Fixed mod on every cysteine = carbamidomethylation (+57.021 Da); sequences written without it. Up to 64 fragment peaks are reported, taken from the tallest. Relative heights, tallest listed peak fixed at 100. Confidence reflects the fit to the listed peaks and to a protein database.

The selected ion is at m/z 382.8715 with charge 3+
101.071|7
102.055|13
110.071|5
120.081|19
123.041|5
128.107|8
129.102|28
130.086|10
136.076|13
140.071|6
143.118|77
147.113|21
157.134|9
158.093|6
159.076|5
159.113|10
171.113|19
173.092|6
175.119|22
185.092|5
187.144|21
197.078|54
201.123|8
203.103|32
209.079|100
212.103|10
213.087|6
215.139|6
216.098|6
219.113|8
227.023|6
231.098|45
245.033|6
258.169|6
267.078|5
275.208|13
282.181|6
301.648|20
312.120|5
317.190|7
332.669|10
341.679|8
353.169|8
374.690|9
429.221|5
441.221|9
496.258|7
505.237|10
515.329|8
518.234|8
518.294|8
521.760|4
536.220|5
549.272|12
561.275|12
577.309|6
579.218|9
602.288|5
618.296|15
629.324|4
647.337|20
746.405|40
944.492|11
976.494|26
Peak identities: {"y1 +K": 147.113, "y2 +K": 275.208, "y4 +QD": 518.294, "y5 +E": 647.337, "y6 +V": 746.405, "y8 +TE": 976.494, "b2 +AV": 171.113, "y1-H2O": 129.102, "y1-NH3": 130.086, "y7-H2O++": 429.221, "a2": 143.118, "imm(Q)": 101.071, "imm(E)": 102.055}
Best match: AVTEVEQDKK (prob. 99%)
Formula: C48H83N13O19; Error: -0.1 ppm; Bond coverage: 6 of 9; Source protein: peptidylprolyl isomerase (LOC104249387, A0A1U7YQ65); Residues: 361-370; Precursor neutral mass: 1145.593 Da; Residues the ladder does not order: A1-V2, T3-E4, Q7-D8

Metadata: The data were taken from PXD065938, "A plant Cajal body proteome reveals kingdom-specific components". The sample was prepared from Nicotiana benthamiana. The sample: material: leaf nuclear fractions and isolated Cajal bodies; extract: fluorescence-activated sorted nuclei and particles, crosslink reversed; method: label-free, Orbitrap Exploris 480, top20 HCD; pooled peak list. Enzymatic digestion was performed using trypsin. Note that fragments of known charge are reported as if singly charged.